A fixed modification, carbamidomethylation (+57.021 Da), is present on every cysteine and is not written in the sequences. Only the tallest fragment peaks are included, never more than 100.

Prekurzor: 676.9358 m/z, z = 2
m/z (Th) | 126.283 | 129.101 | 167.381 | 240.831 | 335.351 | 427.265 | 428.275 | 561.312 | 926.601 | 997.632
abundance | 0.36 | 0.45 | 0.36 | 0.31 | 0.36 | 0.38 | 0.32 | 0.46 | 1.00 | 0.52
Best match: KNIAPLKASVAIK
Confidence in the match: 60%
Observed mass: 1351.857 Da
Annotation:
mz,ion
926.601,y9+
997.632,y10+
427.265,b4+
129.101,y1-H2O+

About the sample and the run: Species: Caenorhabditis elegans. Conditions of this sample: material: embryos; treatment: heat stress (26 °C); extract: GFP-Trap immunoprecipitation. Proteolysis was carried out with trypsin. Acquisition: HCD on Orbitrap Exploris 480.